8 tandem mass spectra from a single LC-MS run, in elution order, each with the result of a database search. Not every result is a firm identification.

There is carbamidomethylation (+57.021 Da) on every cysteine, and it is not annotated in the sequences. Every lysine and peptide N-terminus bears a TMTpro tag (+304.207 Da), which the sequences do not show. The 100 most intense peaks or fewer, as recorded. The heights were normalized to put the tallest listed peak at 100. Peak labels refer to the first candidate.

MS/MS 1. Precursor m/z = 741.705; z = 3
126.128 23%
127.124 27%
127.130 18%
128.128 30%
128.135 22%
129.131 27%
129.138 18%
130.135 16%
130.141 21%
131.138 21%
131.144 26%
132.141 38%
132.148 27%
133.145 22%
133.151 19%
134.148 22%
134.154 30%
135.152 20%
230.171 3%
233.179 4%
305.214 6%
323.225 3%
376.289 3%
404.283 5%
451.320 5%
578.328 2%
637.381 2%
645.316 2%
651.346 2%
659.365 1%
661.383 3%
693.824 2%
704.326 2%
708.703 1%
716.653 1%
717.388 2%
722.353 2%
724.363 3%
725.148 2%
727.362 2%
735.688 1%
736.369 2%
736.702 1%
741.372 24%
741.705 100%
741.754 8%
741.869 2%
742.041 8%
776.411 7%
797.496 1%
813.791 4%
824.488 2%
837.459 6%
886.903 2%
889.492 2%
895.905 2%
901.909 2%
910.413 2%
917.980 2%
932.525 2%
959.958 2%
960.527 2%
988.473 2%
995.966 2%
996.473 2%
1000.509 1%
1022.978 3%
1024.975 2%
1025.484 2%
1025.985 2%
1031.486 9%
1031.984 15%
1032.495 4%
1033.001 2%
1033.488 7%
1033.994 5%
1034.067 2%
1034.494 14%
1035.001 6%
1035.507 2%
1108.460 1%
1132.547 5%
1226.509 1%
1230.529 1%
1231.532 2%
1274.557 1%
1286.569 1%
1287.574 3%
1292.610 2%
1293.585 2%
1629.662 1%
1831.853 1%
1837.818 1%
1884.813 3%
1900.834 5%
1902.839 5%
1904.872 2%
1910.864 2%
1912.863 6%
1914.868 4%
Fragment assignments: y1 +K (451.320), y3 +GE (637.381), y5 +AE (837.459), y8 +GTD(na) (1132.547), y11++ +LAM (724.363), y14++ +EQD (910.413), b1 +V (404.283), b3 +EQ (661.383), b4 +D (776.411), b5 +L (889.492), b6 +A (960.527), y14-NH3++ (901.909), a1 (376.289), precursor-H2O+++ (735.688), precursor+++ (741.705), whole tag (305.214), tag reporter (126.128), tag reporter (127.124), tag reporter (127.130), tag reporter (128.128), tag reporter (128.135), tag reporter (129.131), tag reporter (129.138), tag reporter (130.135), tag reporter (130.141), tag reporter (131.138), tag reporter (131.144), tag reporter (132.141), tag reporter (132.148), tag reporter (133.145), tag reporter (133.151), tag reporter (134.148), tag reporter (134.154), tag reporter (135.152), precursor+++ iso1 (742.041)
Sequence: VEQDLAMGTDAEGEK + a sodium ion in place of a proton (+21.982 Da) (site open)
Estimated probability: 90%
Next best: nothing close
Organism: Homo sapiens

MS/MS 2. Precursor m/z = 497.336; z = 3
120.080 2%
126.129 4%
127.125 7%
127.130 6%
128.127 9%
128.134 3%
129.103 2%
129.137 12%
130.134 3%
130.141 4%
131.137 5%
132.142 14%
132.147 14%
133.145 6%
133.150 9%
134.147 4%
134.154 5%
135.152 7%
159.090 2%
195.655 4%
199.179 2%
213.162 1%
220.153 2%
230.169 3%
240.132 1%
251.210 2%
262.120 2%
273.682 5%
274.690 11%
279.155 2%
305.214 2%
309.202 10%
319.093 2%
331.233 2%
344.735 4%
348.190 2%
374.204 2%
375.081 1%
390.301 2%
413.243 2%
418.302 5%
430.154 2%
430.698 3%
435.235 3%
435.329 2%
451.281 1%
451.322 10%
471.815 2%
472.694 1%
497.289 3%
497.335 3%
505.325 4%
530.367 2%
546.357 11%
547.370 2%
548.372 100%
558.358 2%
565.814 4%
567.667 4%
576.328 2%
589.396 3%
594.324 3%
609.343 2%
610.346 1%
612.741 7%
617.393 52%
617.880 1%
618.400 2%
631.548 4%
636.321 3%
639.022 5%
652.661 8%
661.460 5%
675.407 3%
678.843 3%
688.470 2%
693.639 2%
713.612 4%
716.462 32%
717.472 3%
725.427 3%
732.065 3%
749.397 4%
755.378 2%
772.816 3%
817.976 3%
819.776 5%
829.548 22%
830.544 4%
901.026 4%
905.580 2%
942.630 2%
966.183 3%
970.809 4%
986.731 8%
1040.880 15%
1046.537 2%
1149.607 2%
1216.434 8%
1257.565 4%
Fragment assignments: y1 +K (451.322), y2 +P (548.372), y2++ (274.690), y3 +L (661.460), y3++ (331.233), b1 +I (418.302), b2 +Q (546.357), b3 +A (617.393), b4 +V (716.462), b5 +L (829.548), b6 +L (942.630), y2-H2O (530.367), a1 (390.301), a3 (589.396), a4 (688.470), precursor+++ (497.335), internal VL (213.162), whole tag (305.214), tag reporter (126.129), tag reporter (127.125), tag reporter (127.130), tag reporter (128.127), tag reporter (128.134), tag reporter (129.137), tag reporter (130.134), tag reporter (130.141), tag reporter (131.137), tag reporter (132.142), tag reporter (132.147), tag reporter (133.145), tag reporter (133.150), tag reporter (134.147), tag reporter (134.154), tag reporter (135.152), b3 iso1 (618.400), b4 iso1 (717.472), b5 iso1 (830.544)
Sequence: IQAVLLPK
Estimated probability: 99%
Next best: nothing close
Explained intensity: 65%
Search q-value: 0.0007

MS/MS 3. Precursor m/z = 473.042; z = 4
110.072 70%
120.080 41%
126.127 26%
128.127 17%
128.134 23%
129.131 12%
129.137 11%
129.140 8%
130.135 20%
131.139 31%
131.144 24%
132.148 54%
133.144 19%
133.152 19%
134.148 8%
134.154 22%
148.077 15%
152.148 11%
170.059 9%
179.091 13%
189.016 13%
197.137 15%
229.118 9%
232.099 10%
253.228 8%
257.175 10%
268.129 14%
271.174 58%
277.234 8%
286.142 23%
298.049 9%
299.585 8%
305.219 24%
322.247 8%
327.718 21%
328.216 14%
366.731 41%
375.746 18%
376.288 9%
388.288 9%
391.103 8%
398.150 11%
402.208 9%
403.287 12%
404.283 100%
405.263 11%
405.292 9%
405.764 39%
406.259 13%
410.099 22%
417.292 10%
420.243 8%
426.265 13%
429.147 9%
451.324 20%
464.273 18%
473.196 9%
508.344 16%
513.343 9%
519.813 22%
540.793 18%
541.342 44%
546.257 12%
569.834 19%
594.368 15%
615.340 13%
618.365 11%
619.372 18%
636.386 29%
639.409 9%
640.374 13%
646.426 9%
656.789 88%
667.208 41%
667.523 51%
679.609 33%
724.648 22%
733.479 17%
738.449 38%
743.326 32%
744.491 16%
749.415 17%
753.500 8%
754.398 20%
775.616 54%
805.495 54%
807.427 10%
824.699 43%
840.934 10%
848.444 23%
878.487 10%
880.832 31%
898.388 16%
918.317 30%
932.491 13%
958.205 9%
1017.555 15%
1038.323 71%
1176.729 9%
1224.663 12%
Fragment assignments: y1 +K (451.324), y2 +G (508.344), y4 +FT(-h2o) (738.449), y5++ +I (426.265), y9++ (618.365), b1 +V (404.283), b2 +H (541.342), b2++ (271.174), b3++ +L (327.718), b4 +V (753.500), b5++ +G (405.764), b7++ +ID (519.813), a1 (376.288), a2 (513.343), internal GID (286.142), H immonium (110.072), F immonium (120.080), tag reporter (126.127), tag reporter (128.127), tag reporter (128.134), tag reporter (129.131), tag reporter (129.137), tag reporter (129.140), tag reporter (130.135), tag reporter (131.139), tag reporter (131.144), tag reporter (132.148), tag reporter (133.144), tag reporter (133.152), tag reporter (134.148), tag reporter (134.154)
Sequence: VHLVGIDIFT(-h2o)GK
Estimated probability: 85%
Next best: nothing close
Explained intensity: 39%
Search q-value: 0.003

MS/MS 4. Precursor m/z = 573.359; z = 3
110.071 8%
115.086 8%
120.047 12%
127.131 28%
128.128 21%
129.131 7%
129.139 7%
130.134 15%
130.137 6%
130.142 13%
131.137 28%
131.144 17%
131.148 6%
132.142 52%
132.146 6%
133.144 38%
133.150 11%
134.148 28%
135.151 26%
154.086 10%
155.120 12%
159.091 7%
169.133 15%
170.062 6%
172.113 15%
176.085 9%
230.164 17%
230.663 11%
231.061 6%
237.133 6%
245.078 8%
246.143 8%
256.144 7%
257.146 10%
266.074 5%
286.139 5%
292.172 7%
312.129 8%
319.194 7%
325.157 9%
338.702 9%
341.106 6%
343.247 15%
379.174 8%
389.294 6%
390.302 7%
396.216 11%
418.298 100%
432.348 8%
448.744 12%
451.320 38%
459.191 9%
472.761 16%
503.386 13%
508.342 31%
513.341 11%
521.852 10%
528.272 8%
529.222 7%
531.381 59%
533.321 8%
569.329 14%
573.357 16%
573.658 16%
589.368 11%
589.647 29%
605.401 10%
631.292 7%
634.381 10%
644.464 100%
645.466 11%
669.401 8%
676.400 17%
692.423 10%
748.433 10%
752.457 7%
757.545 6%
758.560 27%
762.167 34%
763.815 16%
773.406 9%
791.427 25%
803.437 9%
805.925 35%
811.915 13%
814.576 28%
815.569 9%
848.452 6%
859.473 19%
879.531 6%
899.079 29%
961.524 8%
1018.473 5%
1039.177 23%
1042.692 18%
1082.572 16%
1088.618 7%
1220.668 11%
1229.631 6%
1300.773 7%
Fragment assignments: y1 +K (451.320), y2 +G (508.342), y4 +N(-nh3)A (676.400), y4++ (338.702), y5 +D (791.427), y5++ (396.216), y7 +GL (961.524), y10 +LLL (1300.773), b1 +I (418.298), b2 +L (531.381), b3 +L (644.464), b4 +L (757.545), b5 +G (814.576), b7 +LD (1042.692), y5-H2O (773.406), y7-NH3++ (472.761), a1 (390.302), a2 (503.386), precursor+++ (573.357), internal GLD (286.139), tag reporter (127.131), tag reporter (128.128), tag reporter (129.131), tag reporter (129.139), tag reporter (130.134), tag reporter (130.137), tag reporter (130.142), tag reporter (131.137), tag reporter (131.144), tag reporter (131.148), tag reporter (132.142), tag reporter (132.146), tag reporter (133.144), tag reporter (133.150), tag reporter (134.148), tag reporter (135.151), b3 iso1 (645.466)
Sequence: ILLLGLDN(-nh3)AGK
Estimated probability: 80%
Next best: ILILGLDN(-nh3)AGK, 5%

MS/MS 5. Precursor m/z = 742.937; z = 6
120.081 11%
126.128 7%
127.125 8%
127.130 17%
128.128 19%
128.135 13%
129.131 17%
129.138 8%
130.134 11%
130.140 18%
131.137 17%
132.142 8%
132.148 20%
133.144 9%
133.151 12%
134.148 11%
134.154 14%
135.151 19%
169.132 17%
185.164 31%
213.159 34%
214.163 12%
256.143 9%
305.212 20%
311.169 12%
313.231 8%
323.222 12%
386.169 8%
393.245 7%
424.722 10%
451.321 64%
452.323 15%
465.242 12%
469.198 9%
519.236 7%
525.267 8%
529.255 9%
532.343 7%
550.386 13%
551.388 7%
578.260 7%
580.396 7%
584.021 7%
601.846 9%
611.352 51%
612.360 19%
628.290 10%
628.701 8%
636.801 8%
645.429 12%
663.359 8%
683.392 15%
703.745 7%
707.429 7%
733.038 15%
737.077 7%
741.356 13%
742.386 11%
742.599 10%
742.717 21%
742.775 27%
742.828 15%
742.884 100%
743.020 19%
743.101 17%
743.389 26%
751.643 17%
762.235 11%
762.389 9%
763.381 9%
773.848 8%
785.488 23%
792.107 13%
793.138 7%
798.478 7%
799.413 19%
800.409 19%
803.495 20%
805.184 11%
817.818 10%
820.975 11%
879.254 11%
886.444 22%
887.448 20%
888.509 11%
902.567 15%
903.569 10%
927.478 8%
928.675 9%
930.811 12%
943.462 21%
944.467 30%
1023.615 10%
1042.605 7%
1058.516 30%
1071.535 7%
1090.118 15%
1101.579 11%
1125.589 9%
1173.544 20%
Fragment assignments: y1 +K (451.321), y2 +V (550.386), b3 +IGG (532.343), b4 +I (645.429), b6 +GT (803.495), b7 +V (902.567), b14++ (820.975), b6-H2O (785.488), F immonium (120.081), whole tag (305.212), tag reporter (126.128), tag reporter (127.125), tag reporter (127.130), tag reporter (128.128), tag reporter (128.135), tag reporter (129.131), tag reporter (129.138), tag reporter (130.134), tag reporter (130.140), tag reporter (131.137), tag reporter (132.142), tag reporter (132.148), tag reporter (133.144), tag reporter (133.151), tag reporter (134.148), tag reporter (134.154), tag reporter (135.151), y1 iso1 (452.323), y2 iso1 (551.388), b7 iso1 (903.569)
Sequence: IGGIGTVPVGRVETGVLKP(ox)GMVVTFAPVNVTTEVK selected as M+2
Estimated probability: 60%
Next best: IGGIGTVPVGRVETGVLKPGM(ox)VVTFAPVNVTTEVK selected as M+2, 20%

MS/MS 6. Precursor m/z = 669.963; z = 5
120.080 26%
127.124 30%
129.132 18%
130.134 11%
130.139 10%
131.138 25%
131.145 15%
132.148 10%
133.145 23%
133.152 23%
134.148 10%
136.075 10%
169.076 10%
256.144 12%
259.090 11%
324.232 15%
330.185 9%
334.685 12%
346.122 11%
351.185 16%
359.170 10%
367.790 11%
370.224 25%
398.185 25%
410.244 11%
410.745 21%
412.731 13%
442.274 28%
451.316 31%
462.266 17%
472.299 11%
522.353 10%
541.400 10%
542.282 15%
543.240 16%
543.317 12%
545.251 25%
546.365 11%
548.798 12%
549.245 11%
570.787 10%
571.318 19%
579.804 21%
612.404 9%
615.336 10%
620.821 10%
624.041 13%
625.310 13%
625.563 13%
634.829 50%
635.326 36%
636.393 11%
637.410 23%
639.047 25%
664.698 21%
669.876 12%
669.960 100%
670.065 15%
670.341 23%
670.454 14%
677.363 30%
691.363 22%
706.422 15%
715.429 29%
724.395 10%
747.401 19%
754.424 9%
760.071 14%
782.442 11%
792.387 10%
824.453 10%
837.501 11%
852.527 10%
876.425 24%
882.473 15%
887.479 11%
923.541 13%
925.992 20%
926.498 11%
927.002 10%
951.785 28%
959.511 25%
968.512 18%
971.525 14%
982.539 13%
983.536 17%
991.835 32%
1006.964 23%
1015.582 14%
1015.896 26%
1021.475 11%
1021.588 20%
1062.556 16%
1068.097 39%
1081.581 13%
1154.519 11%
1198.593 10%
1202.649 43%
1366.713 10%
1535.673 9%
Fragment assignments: y1 +K (451.316), y2 +W (637.410), y5 +M(ox)QA (983.536), y12++ (925.992), y13++ +I (982.539), b1 +H (442.274), b2 +E (571.318), b3++ +P (334.685), b5 +VG (824.453), b5++ (412.731), b6 +V (923.541), b6++ (462.266), b7++ +C (542.282), b8++ +G (570.787), b9++ +Q (634.829), b10++ +I (691.363), y4-NH3++ (410.244), a2 (543.317), internal NFP (359.170), internal PWNF (545.251), F immonium (120.080), tag reporter (127.124), tag reporter (129.132), tag reporter (130.134), tag reporter (130.139), tag reporter (131.138), tag reporter (131.145), tag reporter (132.148), tag reporter (133.145), tag reporter (133.152), tag reporter (134.148), y4-NH3++ iso1 (410.745), b9++ iso1 (635.326), y12++ iso1 (926.498), y12++ iso2 (927.002)
Sequence: HEPVGVCGQIIPWNFPLLM(ox)QAWK selected as M+1
Estimated probability: 98%
Next best: nothing close
Explained intensity: 37%
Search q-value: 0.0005
Organism: Homo sapiens

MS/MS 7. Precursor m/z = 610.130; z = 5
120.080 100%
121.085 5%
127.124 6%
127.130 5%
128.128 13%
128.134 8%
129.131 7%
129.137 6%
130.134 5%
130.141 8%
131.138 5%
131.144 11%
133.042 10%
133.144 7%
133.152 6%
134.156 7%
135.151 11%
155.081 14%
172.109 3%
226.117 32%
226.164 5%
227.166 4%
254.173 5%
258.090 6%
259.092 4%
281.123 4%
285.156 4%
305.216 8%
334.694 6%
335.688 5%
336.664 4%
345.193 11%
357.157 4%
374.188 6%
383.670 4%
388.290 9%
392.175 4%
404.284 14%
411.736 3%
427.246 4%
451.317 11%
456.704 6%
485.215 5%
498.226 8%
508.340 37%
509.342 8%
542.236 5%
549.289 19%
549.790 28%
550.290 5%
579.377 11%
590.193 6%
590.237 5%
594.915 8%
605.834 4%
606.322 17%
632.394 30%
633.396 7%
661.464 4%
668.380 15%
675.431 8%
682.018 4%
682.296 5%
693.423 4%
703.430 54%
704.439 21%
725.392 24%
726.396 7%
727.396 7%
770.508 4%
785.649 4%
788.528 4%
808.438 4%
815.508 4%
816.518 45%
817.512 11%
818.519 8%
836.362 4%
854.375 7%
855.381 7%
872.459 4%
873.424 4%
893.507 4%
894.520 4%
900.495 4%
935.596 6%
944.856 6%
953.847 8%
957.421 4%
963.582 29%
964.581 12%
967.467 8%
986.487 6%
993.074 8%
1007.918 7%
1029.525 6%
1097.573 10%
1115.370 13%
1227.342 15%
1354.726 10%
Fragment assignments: y1 +K (451.317), y1++ (226.164), y2 +G (508.340), y3 +C (668.380), y3++ (334.694), y4 +G (725.392), y5 +F (872.459), y8 +PGA (1097.573), y8++ (549.289), y9++ +I (605.834), b1 +V (404.284), b3 +LD (632.394), b4 +A (703.430), b5 +L (816.518), b6 +F (963.582), a4 (675.431), precursor-NH3^5 (606.322), internal PG (155.081), internal PGA (226.117), internal PC (258.090), internal VQG (285.156), internal PCV (357.157), internal PCVQ (485.215), internal PCVQG (542.236), internal PGAFGC (590.237), F immonium (120.080), C(cam) immonium (133.042), whole tag (305.216), tag reporter (127.124), tag reporter (127.130), tag reporter (128.128), tag reporter (128.134), tag reporter (129.131), tag reporter (129.137), tag reporter (130.134), tag reporter (130.141), tag reporter (131.138), tag reporter (131.144), tag reporter (133.144), tag reporter (133.152), tag reporter (134.156), tag reporter (135.151), F immonium iso1 (121.085), y2 iso1 (509.342), y8++ iso1 (549.790), y8++ iso2 (550.290), b3 iso1 (633.396), b4 iso1 (704.439), y4 iso1 (726.396), y4 iso2 (727.396), b6 iso1 (964.581)
Sequence: VLDALFPCVQGGTTAIPGAFGCGK selected as M+2
Estimated probability: 99%
Next best: nothing close
Explained intensity: 71%
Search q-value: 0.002
Organism: Homo sapiens

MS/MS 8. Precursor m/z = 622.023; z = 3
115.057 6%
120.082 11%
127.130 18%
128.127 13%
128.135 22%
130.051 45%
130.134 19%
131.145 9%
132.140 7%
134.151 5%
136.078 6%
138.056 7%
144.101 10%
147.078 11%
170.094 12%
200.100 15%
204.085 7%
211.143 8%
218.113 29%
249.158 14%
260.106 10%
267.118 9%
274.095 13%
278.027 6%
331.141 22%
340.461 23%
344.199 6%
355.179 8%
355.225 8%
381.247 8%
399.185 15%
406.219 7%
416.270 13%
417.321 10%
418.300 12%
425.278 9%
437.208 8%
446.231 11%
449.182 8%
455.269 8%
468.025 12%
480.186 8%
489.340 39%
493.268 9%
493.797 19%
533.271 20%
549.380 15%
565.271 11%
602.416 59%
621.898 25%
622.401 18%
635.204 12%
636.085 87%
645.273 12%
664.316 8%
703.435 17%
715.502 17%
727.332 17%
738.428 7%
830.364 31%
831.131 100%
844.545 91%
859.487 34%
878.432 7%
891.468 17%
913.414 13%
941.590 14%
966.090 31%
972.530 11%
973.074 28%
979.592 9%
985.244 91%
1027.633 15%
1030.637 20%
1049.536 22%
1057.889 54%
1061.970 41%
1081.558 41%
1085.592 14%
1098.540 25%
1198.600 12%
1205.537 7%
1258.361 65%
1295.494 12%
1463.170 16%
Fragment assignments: y1 +Q (147.078), y2 +A (218.113), b1 +I (418.300), b2 +A (489.340), b3 +L (602.416), b4 +L (715.502), b5 +E (844.545), b6 +P (941.590), Y immonium (136.078), tag reporter (127.130), tag reporter (128.127), tag reporter (128.135), tag reporter (130.134), tag reporter (131.145), tag reporter (132.140), tag reporter (134.151)
Sequence: IALLEPLLGYMQAQ
Estimated probability: 99%
Next best: nothing close
Explained intensity: 22%
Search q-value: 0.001
Organism: Homo sapiens

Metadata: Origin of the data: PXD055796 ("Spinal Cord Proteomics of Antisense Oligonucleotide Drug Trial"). Sample origin: Homo sapiens. Recorded for this sample: run type: fraction series; material: spinal cord tissue; extract: high-pH reversed-phase peptide fraction; fraction: 43. The proteins underwent trypsin digestion. For these measurements the instrument was Orbitrap Astral and fragmentation was done by HCD.